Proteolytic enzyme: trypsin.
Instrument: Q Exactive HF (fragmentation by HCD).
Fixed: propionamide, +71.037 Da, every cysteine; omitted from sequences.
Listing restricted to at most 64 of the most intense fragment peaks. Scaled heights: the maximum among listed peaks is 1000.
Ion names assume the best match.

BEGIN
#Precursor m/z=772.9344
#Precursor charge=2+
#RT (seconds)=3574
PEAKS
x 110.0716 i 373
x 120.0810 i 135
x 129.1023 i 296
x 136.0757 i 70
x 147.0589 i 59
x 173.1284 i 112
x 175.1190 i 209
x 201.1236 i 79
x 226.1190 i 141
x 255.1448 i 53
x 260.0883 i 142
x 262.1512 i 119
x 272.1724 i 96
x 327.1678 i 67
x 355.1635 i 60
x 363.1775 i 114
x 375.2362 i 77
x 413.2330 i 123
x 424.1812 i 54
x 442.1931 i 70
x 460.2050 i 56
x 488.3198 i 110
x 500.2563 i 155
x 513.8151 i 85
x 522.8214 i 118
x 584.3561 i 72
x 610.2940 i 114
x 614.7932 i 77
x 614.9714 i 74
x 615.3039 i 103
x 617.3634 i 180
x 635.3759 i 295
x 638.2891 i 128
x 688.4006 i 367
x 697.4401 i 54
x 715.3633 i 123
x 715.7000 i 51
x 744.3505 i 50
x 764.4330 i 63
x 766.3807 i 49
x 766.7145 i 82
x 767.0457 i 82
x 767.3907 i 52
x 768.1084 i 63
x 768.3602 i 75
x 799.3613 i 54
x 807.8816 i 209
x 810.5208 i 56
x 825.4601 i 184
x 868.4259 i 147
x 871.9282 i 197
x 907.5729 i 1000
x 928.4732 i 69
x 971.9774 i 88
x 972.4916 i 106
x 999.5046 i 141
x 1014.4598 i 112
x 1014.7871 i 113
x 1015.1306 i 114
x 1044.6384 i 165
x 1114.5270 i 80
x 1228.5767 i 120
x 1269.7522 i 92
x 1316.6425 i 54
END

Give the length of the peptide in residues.
Residues: 14.

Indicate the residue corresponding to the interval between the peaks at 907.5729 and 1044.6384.
Peak-to-peak difference 137.0655; matches histidine (H), residue mass 137.0589.

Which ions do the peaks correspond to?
{"y1": 175.1190, "y2": 272.1724, "y5": 584.3561, "y6": 697.4401, "y7": 810.5208, "y8": 907.5729, "y9": 1044.6384, "y9^2+": 522.8214, "y11": 1269.7522, "y11^2+": 635.3759, "b6": 638.2891, "y2-17": 255.1448, "b4-18": 355.1635, "a6": 610.2940, "TPQ internal": 327.1678, "PQH internal": 363.1775, "H immonium": 110.0716}

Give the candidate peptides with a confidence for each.
SSTPQHPLLLAQPR
How sure: 99%
Alternatives: nothing close